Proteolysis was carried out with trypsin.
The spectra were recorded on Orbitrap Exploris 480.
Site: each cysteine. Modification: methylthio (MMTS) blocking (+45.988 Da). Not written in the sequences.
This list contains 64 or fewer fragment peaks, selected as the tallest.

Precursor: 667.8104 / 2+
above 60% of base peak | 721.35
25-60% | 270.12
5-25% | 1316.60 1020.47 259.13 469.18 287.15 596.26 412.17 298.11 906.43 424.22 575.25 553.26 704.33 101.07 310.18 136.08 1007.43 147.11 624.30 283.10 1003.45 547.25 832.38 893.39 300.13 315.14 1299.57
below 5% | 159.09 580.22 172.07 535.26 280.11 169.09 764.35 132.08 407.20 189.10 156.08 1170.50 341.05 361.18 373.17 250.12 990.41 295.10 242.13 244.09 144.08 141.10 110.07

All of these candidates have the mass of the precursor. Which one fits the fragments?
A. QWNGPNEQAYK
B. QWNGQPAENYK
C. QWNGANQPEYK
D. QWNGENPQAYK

Answer: B
The b and y ions that match come to 5 for A, 10 for B, 5 for C and 5 for D.

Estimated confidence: almost certain, 99%
Interpreted peaks: a1 at 101.07, imm Y at 136.08, internal NG-CO at 144.08, y1 at 147.11, imm W at 159.09, internal NG at 172.07, internal EN at 244.09, a2 at 287.15, internal NGQ at 300.13, y2 at 310.18, b2 at 315.14, y6++ at 361.18, y3-NH3 at 407.20, y3 at 424.22, b4-NH3 at 469.18, y4-H2O at 535.26, y4 at 553.26, internal PAENY at 575.25, b5-H2O at 596.26, y5 at 624.30, y6-NH3 at 704.33, y6 at 721.35, b7-H2O at 764.35, y7-NH3 at 832.38, b8-H2O at 893.39, y8 at 906.43, y9-NH3 at 1003.45, b9-H2O at 1007.43, y9 at 1020.47, b10-H2O at 1170.50